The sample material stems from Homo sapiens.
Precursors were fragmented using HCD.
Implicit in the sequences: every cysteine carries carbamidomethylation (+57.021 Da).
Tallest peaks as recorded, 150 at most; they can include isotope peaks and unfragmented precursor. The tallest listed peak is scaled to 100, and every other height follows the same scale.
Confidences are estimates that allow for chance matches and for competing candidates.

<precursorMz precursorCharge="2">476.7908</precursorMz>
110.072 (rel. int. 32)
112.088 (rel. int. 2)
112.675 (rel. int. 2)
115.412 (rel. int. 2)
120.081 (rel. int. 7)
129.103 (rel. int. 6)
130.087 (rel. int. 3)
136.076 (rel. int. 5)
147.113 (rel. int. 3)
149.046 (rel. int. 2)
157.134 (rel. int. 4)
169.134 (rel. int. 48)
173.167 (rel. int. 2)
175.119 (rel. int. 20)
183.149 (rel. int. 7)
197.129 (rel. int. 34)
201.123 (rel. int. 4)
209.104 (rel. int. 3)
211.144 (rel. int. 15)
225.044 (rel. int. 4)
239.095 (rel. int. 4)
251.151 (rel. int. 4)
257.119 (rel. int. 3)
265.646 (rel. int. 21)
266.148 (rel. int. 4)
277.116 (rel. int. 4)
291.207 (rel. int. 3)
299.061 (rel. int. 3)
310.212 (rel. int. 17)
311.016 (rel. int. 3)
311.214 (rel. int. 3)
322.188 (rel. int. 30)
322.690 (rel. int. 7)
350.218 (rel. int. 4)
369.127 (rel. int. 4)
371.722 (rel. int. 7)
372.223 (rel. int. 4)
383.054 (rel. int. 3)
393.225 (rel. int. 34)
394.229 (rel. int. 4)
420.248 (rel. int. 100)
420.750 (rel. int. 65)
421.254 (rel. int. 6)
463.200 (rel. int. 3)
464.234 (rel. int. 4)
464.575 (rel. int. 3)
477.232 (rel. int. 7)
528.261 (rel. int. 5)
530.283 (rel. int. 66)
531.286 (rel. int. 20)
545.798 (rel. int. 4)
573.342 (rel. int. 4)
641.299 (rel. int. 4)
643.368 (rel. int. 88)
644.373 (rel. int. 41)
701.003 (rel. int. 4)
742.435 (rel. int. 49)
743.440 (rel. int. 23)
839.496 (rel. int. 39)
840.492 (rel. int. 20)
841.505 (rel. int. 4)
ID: IPVIHAFR
Reliability: secure, 99%
Other possibilities: none found
Modifications: none
Precursor mass error: +1.7 ppm
Intensity explained: 88%
Protein match: Oxidative stress-induced growth inhibitor 1 (OSGIN1, Q9UJX0)
Protein positions: 309-316
Observed mass: 951.567 Da
Residues the ladder does not order: none
Ion assignments:
mz,ion
420.248,y7(2+)
643.368,y5
530.283,y4
420.750,y7(2+) isotope
742.435,y6
169.134,int(PV-CO)
644.373,y5 isotope
839.496,y7
197.129,int(PV)
393.225,y3
110.072,immonium H
322.188,y2
743.440,y6 isotope
265.646,y4(2+)
175.119,y1
531.286,y4 isotope
840.492,y7 isotope
310.212,b3
211.144,b2
120.081,immonium F
183.149,a2
371.722,y6(2+)
421.254,int(VIHA)
266.148,y4(2+) isotope
251.151,int(IH)
394.229,y3 isotope
372.223,y6(2+) isotope
350.218,int(VIH)
311.214,b3 isotope
209.104,int(HA)
112.088,immonium R-NH3